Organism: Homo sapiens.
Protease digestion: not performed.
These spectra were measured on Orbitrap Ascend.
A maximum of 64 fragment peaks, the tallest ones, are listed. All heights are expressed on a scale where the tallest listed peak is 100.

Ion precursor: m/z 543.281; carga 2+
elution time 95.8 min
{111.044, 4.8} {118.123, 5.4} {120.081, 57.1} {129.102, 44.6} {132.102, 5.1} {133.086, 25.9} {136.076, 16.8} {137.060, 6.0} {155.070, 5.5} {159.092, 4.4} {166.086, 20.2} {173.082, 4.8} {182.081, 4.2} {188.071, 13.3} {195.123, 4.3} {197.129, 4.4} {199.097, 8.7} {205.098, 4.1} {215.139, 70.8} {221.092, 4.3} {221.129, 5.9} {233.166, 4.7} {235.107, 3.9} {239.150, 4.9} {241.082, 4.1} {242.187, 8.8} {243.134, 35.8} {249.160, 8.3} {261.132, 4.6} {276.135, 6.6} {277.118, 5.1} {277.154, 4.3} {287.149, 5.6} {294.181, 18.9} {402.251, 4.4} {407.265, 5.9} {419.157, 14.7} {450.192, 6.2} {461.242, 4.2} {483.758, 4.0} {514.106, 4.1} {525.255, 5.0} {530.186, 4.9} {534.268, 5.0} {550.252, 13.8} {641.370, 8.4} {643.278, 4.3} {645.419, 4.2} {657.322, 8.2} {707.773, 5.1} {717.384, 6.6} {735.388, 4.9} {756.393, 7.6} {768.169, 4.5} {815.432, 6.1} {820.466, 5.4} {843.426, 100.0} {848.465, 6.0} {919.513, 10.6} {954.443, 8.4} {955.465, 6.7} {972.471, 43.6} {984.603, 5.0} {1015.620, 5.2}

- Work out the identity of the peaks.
  166.086 → y1
294.181 → y2
407.265 → y3
641.370 → y5
756.393 → y6
843.426 → y7
972.471 → y8
243.134 → b2
277.154 → y2-17
215.139 → a2
235.107 → int(SF)
242.187 → int(LK)
120.081 → immonium F

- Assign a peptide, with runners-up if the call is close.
  LESDSFLKF
Estimated confidence: very strong

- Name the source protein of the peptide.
  Protein SON (SON, P18583), residues 150 to 158.

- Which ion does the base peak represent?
  The signal at m/z 843.426 is annotated y7: the last 7 residues (SDSFLKF), charge 1+.

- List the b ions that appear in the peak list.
  b2.